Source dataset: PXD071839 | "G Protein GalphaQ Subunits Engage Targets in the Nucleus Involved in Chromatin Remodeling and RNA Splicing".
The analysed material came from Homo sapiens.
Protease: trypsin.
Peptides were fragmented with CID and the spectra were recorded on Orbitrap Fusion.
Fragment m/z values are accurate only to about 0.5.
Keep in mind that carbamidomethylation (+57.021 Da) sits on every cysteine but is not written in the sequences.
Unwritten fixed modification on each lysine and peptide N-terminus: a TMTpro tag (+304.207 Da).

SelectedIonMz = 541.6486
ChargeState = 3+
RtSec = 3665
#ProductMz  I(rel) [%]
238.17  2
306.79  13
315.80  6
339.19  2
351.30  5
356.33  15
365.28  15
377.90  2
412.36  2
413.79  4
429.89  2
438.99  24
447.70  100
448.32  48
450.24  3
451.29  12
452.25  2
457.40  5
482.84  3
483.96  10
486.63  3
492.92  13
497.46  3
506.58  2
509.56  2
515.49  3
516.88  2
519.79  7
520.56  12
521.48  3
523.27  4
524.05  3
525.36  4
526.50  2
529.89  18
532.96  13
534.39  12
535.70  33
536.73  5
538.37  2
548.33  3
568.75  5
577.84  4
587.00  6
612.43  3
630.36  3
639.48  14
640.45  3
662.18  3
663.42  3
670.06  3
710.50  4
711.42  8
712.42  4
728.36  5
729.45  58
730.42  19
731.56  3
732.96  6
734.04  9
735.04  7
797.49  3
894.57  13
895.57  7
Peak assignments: 365.28: b4++; 413.79: b5++; 438.99: y6-H2O++; 447.70: y6++; 451.29: y1+; 452.25: y1+ M+1; 457.40: b6++; 483.96: b7-H2O++; 492.92: b7++; 497.46: y7++; 525.36: b2-H2O+; 534.39: b8-H2O++; 535.70: parent-H2O+++; 538.37: y2+; 587.00: b9++; 612.43: b3-H2O+; 630.36: b3+; 639.48: y3+; 640.45: y3+ M+1; 710.50: y4+; 711.42: b4-H2O+; 712.42: b4-H2O+ M+1; 729.45: b4+; 730.42: b4+ M+1; 797.49: y5+; 894.57: y6+
ID: THSVPSATSK [0.99]
Modifications: only the fixed ones
Backbone bonds with an ion: 7 of 9
Protein's organism: Homo sapiens